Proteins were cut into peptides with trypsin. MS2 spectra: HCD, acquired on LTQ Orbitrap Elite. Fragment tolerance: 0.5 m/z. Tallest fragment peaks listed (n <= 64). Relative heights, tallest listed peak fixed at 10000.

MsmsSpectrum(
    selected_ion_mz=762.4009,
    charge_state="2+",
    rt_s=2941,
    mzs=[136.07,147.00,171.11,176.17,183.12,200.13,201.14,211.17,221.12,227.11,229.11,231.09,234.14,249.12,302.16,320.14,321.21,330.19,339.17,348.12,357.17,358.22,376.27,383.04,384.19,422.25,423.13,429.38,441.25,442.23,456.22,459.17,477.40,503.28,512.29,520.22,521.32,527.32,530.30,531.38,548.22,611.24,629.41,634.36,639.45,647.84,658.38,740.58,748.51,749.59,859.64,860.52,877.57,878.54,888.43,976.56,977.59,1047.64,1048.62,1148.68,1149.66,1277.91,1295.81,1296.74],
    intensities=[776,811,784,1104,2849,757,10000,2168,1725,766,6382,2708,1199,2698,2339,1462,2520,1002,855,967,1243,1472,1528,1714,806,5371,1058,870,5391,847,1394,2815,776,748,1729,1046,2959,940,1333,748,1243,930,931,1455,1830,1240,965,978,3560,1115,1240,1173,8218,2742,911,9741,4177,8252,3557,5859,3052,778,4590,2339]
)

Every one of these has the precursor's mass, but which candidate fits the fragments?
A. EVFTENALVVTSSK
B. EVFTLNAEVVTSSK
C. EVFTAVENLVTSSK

Selected: C, EVFTAVENLVTSSK.

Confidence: very high
Assignments:
a2 201.14
b2-18 211.17
b2 229.11
y2 234.14
y3 321.21
a3 348.12
b3-18 358.22
b3 376.27
y4 422.25
y4 M+1 423.13
b4-18 459.17
b4 477.40
y5-18 503.28
y5 521.32
b5-18 530.30
b5 548.22
b6-18 629.41
y6 634.36
y7 748.51
y7 M+1 749.59
y8 877.57
y8 M+1 878.54
y9 976.56
y9 M+1 977.59
y10 1047.64
y10 M+1 1048.62
y11 1148.68
y11 M+1 1149.66
y12-18 1277.91
y12 1295.81
y12 M+1 1296.74